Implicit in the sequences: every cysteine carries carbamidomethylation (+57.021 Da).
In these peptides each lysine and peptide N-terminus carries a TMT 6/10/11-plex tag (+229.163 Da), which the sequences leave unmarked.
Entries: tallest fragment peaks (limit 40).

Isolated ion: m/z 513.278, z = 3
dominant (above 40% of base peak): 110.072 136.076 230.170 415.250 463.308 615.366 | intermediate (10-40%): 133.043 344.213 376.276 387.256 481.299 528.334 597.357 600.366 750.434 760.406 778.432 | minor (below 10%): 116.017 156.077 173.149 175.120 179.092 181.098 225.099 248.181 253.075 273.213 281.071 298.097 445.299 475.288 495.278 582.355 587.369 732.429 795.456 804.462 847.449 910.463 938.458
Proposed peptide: NALSYCHSK
Match probability: 0.99
Chemical formula: C61[13C]8H110N16[15N]2O19S | Calculated mass: 1536.8124 Da | Bond coverage: 8 of 8 | Protein: Aurora kinase A (AURKA, O14965) | Termini: one end was not made by the enzyme | Order taken from the database: none
Annotated peaks: H immonium 110.072, y2 463.308, Y immonium 136.076, b4 615.366, whole tag 230.170, b2 415.250, b3 528.334, y1 376.276, C(cam) immonium 133.043, b4-H2O 597.357, y3 600.366, b1 344.213, b5 778.432, a2 387.256, a5 750.434, b6 938.458, a6 910.463, a4 587.369, y3-H2O 582.355, int(CH) 298.097, y2-H2O 445.299, int(HS) 225.099

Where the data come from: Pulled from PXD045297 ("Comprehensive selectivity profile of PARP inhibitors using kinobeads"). Sample origin: Homo sapiens. Experimental condition: material: lysate mix of HEK293, K-562, HepG2 cells and placenta; method: kinobeads pull-down, TMT labelled. Enzyme: trypsin.